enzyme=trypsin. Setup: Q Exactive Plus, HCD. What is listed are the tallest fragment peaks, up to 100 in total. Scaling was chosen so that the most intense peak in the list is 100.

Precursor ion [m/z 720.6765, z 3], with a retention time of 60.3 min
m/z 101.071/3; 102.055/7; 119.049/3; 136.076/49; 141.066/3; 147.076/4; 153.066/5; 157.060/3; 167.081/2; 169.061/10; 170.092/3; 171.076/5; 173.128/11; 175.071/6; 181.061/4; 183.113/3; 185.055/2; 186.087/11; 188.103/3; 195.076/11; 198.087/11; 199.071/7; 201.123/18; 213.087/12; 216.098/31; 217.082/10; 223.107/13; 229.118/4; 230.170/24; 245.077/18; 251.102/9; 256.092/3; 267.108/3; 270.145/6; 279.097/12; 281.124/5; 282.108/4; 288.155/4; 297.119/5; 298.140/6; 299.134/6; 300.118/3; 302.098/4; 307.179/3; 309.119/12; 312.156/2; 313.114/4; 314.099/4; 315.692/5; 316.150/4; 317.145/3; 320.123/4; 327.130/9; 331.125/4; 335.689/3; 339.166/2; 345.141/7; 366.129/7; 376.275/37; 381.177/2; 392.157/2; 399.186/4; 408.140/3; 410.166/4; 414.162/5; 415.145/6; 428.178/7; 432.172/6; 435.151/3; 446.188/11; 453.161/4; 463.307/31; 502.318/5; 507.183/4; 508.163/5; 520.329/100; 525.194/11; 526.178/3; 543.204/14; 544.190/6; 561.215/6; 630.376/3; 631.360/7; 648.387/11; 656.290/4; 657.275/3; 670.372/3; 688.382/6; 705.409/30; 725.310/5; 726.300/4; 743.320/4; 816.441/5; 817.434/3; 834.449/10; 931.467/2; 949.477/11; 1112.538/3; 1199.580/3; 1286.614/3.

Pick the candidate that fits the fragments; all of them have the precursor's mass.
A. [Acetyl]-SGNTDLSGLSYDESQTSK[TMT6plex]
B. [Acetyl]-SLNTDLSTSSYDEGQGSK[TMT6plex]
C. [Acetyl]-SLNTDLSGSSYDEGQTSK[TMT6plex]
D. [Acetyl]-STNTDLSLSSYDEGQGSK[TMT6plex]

Option D: [Acetyl]-STNTDLSLSSYDEGQGSK[TMT6plex]. Matched fragment ions of the b and y series: 2 for A, 10 for B, 2 for C and 13 for D.

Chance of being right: 0.99
Peaks accounted for:
376.275 y1 +K[TMT6plex]
463.307 y2 +S
520.329 y3 +G
648.387 y4 +Q
705.409 y5 +G
834.449 y6 +E
949.477 y7 +D
1112.538 y8 +Y
1199.580 y9 +S
1286.614 y10 +S
345.141 b3 +[Acetyl]-STN
446.188 b4 +T
561.215 b5 +D
502.318 y3-18
630.376 y4-18
631.360 y4-17
315.692 y4-18(2+)
688.382 y5-17
816.441 y6-18
931.467 y7-18
213.087 b2-18
327.130 b3-18
428.178 b4-18
543.204 b5-18
544.190 b5-17
656.290 b6-18
657.275 b6-17
743.320 b7-18
102.055 a1
317.145 a3
147.076 int SS-28
157.060 int SS-18
173.128 int LS-28
175.071 int SS
183.113 int LS-18
186.087 int GQ
188.103 int TN-28
198.087 int TN-18
199.071 int TD-18
201.123 int LS
216.098 int TN
217.082 int TD
223.107 int SY-28
229.118 int DL
245.077 int DE
251.102 int SY
270.145 int SLS-18
279.097 int YD
288.155 int SLS
298.140 int DLS-18
302.098 int DEG
313.114 int NTD-18
316.150 int DLS
331.125 int NTD
366.129 int SYD
408.140 int YDE
432.172 int TNTD
453.161 int SSYD
101.071 imm Q
136.076 imm Y
230.170 intact tag